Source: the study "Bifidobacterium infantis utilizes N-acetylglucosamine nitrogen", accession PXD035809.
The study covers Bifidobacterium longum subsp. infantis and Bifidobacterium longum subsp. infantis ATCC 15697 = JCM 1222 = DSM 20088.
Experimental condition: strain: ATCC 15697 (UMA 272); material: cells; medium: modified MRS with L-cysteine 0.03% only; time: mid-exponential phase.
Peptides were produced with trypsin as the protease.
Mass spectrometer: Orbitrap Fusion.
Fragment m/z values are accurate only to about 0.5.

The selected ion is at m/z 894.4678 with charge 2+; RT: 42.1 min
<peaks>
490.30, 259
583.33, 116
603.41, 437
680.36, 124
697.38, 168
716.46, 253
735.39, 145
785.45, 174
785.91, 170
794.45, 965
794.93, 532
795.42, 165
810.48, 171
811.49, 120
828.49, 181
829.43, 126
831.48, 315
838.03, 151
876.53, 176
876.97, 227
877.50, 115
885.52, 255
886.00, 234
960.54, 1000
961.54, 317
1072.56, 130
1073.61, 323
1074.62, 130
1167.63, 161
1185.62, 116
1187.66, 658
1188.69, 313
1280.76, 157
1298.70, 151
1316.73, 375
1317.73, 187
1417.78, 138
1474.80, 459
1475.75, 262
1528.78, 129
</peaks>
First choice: LSIGTENIEDILDDLK, very high, 99%
Elemental formula: C77H130N18O30; Explained intensity: 80%
Labelled peaks: 490.30 y4+, 603.41 y5+ +L, 716.46 y6+ +I, 831.48 y7+ +D, 960.54 y8+ +E, 1073.61 y9+ +I, 1187.66 y10+ +N, 1316.73 y11+ +E, 1417.78 y12+ +T, 1474.80 y13+ +G, 794.45 y14++ +I, 838.03 y15++ +S, 828.49 b8+, 1072.56 b10+ +ED, 1185.62 b11+ +I, 1298.70 b12+ +L, 1528.78 b14+ +DD, 785.45 y14-H2O++, 583.33 b6-H2O+, 697.38 b7-H2O+, 810.48 b8-H2O+, 1167.63 b11-H2O+, 1280.76 b12-H2O+, 885.52 parent-H2O++, 961.54 y8+ 13C, 1074.62 y9+ 13C, 1188.69 y10+ 13C, 1317.73 y11+ 13C, 1475.75 y13+ 13C